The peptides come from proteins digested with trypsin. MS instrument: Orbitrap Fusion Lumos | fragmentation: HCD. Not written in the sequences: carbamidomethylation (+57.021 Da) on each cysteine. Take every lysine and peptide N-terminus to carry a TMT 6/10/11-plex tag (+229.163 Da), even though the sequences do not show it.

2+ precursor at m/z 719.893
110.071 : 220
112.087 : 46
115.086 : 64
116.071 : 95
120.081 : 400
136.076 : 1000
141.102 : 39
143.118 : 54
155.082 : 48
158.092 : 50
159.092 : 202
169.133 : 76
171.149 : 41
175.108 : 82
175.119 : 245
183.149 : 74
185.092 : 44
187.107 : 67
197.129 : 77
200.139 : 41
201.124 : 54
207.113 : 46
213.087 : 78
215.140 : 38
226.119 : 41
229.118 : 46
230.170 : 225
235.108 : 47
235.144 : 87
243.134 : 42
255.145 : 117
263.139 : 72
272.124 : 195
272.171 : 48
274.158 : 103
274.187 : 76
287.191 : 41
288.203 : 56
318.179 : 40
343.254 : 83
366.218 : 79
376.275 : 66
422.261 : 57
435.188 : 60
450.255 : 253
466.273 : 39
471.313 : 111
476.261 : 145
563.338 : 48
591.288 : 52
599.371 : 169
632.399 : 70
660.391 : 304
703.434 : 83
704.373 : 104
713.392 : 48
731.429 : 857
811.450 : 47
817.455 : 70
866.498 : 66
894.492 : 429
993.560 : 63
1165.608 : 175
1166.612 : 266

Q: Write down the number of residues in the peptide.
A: It has 12 residues.

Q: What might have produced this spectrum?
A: GYPLAYVGDVVG (firm, 99%)

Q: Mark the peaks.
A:
136.08  immonium Y
175.11  y(2)
207.11  internal AY-CO
230.17  whole tag
235.11  internal AY
235.14  internal YV-CO
263.14  internal YV
272.12  internal VGD
287.19  b(1)
422.26  a(2)
435.19  internal YVGD
450.26  b(2)
632.40  a(4)
660.39  b(4)
703.43  a(5)
731.43  b(5)
866.50  a(6)
894.49  b(6)
993.56  b(7)
1165.61  b(9)

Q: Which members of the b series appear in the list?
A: b1, b2, b4, b5, b6, b7 and b9.

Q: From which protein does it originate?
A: Aconitate hydratase B (Synpcc7942_0903, Q31PT6), residues 221 to 232.

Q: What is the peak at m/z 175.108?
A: Identity of m/z 175.108: y(2) - the last 2 residues (VG), charge 1+.

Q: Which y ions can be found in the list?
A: y2.